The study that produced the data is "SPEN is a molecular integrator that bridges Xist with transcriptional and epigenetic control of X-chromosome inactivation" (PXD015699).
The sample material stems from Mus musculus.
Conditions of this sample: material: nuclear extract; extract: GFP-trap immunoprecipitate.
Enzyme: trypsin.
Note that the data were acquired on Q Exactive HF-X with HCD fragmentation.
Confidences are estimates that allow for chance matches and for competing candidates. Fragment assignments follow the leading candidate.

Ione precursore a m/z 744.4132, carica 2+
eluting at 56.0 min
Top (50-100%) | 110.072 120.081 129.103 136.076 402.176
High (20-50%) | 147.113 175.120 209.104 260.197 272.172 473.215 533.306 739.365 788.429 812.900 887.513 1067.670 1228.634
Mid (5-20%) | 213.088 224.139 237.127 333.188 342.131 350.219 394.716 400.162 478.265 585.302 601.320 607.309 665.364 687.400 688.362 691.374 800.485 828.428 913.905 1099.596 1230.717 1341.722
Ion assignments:
- 147.11: y1 +K
- 260.20: y2 +L
- 601.32: y5 +PDE
- 688.36: y6 +S
- 687.40: b6
- 800.49: b7 +L
- 887.51: b8 +S
- 1099.60: b10 +PD
- 1228.63: b11 +E
- 1341.72: b12 +L
- 129.10: y1-H2O
- 342.13: PDE internal
- 120.08: immonium F
Hits:
1) RVQFGVLSPDELK (prob. 0.99)
Mods: none | Monoisotopic mass: 1486.8144 Da | Precursor error: -1.7 ppm | Explained intensity: 35% | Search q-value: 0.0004 | Taxon: Mus musculus